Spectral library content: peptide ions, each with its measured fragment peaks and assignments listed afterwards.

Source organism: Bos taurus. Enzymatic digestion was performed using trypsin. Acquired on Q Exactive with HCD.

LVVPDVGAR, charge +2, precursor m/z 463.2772
- 143.118 (16)
- 147.113 (38)
- 175.119 (101) "y1"
- 177.102 (16)
- 181.097 (19)
- 185.165 (151) "a2"
- 191.117 (14)
- 197.128 (16)
- 201.123 (73)
- 209.092 (28)
- 213.160 (193) "b2"
- 215.138 (32)
- 216.011 (24)
- 216.033 (56)
- 216.058 (20)
- 221.128 (14)
- 229.128 (21) "y2-NH3"
- 243.135 (24)
- 246.156 (27) "y2"
- 249.160 (529)
- 265.119 (20)
- 272.171 (18)
- 277.155 (97)
- 280.166 (22)
- 288.203 (16)
- 293.113 (53)
- 303.986 (21)
- 307.666 (95) "y6 2+"
- 310.176 (21)
- 317.182 (12)
- 326.176 (18)
- 333.209 (17)
- 338.182 (12)
- 342.213 (24)
- 356.740 (35)
- 357.200 (20) "y7 2+"
- 359.240 (121)
- 378.216 (36)
- 393.250 (18)
- 402.246 (102) "y4"
- 404.249 (17)
- 406.196 (27)
- 416.262 (41)
- 442.277 (32)
- 451.266 (15)
- 470.274 (17)
- 487.298 (111)
- 488.283 (183)
- 496.243 (20)
- 517.269 (27) "y5"
- 555.360 (18)
- 580.307 (12)
- 600.382 (63)
- 614.325 (256) "y6"
- 618.378 (15)
- 634.318 (21)
- 651.346 (999)
- 669.310 (13)
- 683.421 (30)
- 696.355 (41)
- 699.454 (32)
- 713.394 (105) "y7"
- 764.430 (205)
- 812.458 (18) "y8"
Match probability: 0.99

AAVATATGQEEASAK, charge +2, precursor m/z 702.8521
- 143.081 (110) "b2"
- 164.117 (211)
- 175.118 (119)
- 183.114 (117)
- 193.838 (86)
- 197.127 (260)
- 201.122 (247) "y2-NH3"
- 209.102 (241)
- 217.122 (777)
- 218.149 (120) "y2"
- 242.150 (771) "b3"
- 267.108 (112)
- 288.203 (103)
- 293.159 (84)
- 303.994 (269)
- 313.185 (221) "b4"
- 325.187 (92)
- 338.143 (150)
- 368.156 (115)
- 376.213 (119) "y4"
- 396.222 (221) "b5-H2O"
- 439.189 (221)
- 455.205 (97)
- 467.258 (147) "b6-H2O"
- 477.194 (96)
- 522.227 (169)
- 537.753 (143) "y11-H2O 2+"
- 540.237 (163)
- 573.773 (138) "y12-NH3 2+"
- 602.254 (142)
- 604.270 (219)
- 614.249 (286)
- 622.804 (112) "y13-H2O 2+"
- 630.268 (119)
- 632.266 (526)
- 634.298 (120) "y6"
- 657.300 (145)
- 659.277 (187)
- 667.279 (204)
- 671.300 (95)
- 675.315 (511)
- 685.291 (999)
- 685.771 (129)
- 686.306 (132)
- 693.844 (155) "precursor-H2O 2+"
- 694.775 (201)
- 819.383 (610) "y8"
- 920.431 (826) "y9"
- 991.466 (531) "y10"
- 1092.512 (689) "y11"
- 1146.500 (105)
- 1163.560 (463) "y12"
- 1178.457 (194)
Match probability: 0.99